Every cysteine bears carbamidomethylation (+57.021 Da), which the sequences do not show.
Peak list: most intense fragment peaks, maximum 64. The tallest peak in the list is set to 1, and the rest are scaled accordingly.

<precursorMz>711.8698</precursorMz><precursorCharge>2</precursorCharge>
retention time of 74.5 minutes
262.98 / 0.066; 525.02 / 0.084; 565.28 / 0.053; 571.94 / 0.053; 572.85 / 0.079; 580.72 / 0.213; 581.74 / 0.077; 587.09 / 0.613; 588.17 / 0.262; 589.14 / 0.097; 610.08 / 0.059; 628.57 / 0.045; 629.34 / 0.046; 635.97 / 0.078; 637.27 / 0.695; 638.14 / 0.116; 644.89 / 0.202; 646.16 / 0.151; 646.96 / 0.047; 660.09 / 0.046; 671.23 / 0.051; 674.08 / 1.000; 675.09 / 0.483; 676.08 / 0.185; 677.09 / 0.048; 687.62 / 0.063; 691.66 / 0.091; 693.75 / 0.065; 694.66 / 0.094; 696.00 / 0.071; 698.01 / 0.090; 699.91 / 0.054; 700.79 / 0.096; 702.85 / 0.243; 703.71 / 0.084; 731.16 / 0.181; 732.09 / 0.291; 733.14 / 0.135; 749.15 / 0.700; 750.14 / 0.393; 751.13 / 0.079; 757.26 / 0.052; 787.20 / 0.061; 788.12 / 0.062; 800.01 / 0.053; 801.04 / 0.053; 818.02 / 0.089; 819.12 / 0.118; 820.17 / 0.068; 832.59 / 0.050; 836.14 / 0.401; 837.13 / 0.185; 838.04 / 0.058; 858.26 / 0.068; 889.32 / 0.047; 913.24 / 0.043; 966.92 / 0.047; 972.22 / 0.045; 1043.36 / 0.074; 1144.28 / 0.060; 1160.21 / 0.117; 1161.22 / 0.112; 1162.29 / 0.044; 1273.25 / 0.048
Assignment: TSVYNALSPQVLM - confident
Calculated monoisotopic mass: 1421.7225 Da; Mass error: +1.8 ppm; Explained intensity: 57%; Backbone bonds with an ion: 6 of 12; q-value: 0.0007; Peptide ends: one end was not made by the enzyme
Fragment assignments: 262.98 y2, 587.09 y5, 674.08 y6, 787.20 y7, 858.26 y8, 972.22 y9, 635.97 b6, 749.15 b7, 836.14 b8, 731.16 b7-H2O, 732.09 b7-NH3, 819.12 b8-NH3, 1043.36 b10-H2O, 702.85 prec-H2O 2+, 588.17 y5 13C, 675.09 y6 13C, 733.14 b7-NH3 13C, 750.14 b7 13C, 820.17 b8-NH3 13C, 837.13 b8 13C

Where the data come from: The proteins had been digested by trypsin. The technique used to fragment the peptides was CID. Low-resolution MS/MS; allow 0.5 m/z on fragment masses.